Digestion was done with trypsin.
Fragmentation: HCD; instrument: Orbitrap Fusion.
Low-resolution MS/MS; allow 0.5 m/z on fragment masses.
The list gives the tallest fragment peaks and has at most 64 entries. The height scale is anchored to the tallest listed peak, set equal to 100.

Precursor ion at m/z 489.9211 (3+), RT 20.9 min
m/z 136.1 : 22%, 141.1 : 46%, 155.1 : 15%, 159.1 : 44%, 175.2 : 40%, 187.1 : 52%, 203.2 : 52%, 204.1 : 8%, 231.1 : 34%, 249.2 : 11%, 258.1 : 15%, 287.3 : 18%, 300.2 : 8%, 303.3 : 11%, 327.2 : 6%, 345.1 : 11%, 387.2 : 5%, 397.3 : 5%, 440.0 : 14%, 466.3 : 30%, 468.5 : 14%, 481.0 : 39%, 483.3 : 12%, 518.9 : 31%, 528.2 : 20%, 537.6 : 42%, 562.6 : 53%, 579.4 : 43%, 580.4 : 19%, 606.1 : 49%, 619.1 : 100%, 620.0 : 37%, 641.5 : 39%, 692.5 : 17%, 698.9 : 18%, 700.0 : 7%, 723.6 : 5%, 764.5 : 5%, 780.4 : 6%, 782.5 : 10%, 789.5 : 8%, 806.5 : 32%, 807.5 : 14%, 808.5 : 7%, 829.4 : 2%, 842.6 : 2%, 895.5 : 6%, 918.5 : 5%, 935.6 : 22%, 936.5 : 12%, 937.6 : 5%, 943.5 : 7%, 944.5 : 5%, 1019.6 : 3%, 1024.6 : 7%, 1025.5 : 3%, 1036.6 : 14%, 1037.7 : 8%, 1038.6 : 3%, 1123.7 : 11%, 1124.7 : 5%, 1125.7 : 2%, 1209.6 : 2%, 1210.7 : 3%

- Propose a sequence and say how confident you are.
  * ADASSTENILYKVG (90%)

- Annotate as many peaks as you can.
  136.1	immonium Y
159.1	a2+
175.2	y2+
187.1	b2+
258.1	b3+
303.3	y3+
327.2	b4-H2O+
345.1	b4+
466.3	y4+
468.5	y8++
518.9	y9++
562.6	y10++
579.4	y5+
580.4	y5+ M+1
606.1	y11++
641.5	y12++
692.5	y6+
698.9	y13++
789.5	y7-NH3+
806.5	y7+
807.5	y7+ M+1
918.5	y8-NH3+
935.6	y8+
936.5	y8+ M+1
1019.6	y9-NH3+
1036.6	y9+
1037.7	y9+ M+1
1123.7	y10+
1124.7	y10+ M+1
1210.7	y11+

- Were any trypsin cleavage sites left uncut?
  The chain stayed uncut after K12, which makes 1.